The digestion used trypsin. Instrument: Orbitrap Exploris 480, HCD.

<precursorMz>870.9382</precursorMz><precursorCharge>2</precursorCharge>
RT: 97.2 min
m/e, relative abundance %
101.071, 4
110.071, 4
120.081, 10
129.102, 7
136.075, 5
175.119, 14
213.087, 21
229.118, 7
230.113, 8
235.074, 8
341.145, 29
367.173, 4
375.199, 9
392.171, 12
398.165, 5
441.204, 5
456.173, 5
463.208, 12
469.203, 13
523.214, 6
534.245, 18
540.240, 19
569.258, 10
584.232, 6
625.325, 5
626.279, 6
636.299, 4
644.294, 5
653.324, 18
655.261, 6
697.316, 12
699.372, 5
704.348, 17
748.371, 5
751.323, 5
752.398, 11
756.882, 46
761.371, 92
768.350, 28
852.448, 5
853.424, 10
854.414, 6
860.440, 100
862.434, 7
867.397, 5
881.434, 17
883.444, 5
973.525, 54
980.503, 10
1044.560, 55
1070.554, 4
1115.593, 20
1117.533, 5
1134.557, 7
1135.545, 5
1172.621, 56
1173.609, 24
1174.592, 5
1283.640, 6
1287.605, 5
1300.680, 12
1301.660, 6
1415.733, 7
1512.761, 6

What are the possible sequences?
#1 LDPDQGAAIVGGIAAGC[Carbamidomethyl]R: 0.99

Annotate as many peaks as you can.
ion	m/z
imm(Q)	101.071
y1	175.119
int. DP	213.087
b2	229.118
int. PDQ	341.145
y3	392.171
int. PDQG	398.165
int. DPDQ	456.173
y4	463.208
int. PDQGA	469.203
y5	534.245
int. PDQGAA	540.240
b5	569.258
b6	626.279
b7	697.316
y7	704.348
y16-NH3++	748.371
b8-NH3	751.323
y16++	756.882
y8	761.371
b8	768.350
y9	860.440
b9	881.434
y10	973.525
b10	980.503
y11	1044.560
y12	1115.593
y13	1172.621
y14-NH3	1283.640
y14	1300.680
y16	1512.761